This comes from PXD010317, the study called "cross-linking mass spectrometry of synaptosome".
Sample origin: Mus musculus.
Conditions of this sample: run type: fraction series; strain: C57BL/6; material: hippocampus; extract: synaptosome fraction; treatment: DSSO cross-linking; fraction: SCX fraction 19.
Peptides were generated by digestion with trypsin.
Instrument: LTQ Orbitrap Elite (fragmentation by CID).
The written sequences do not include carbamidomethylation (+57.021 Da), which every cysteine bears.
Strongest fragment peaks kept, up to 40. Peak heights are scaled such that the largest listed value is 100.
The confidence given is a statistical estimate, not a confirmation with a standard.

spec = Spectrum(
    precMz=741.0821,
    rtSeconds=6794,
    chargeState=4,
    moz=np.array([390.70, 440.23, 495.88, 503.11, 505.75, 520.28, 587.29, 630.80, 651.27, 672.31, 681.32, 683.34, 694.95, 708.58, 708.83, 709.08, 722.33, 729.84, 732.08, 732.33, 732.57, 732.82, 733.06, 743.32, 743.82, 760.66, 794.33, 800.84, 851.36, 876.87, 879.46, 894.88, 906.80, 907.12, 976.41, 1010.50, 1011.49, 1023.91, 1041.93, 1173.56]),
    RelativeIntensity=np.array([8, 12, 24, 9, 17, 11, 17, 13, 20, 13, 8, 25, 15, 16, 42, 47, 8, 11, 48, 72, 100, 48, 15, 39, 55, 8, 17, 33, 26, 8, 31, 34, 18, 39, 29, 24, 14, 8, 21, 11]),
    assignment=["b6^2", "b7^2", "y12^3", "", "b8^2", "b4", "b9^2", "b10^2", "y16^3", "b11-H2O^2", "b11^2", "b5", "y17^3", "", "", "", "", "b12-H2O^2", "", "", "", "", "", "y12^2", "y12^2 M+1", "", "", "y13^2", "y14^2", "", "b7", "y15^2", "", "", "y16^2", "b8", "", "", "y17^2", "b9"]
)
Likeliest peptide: YKVEYPVMYSTDPEN(-nh3)GHMFNCIQR
Posterior probability: 15%
Not ruled out: YKVEYPVMYSTDPENGHMFN(-nh3)CIQR (confidence 15%); another sequence or form (confidence 70%)
Positional isomers that this scan does not fully resolve.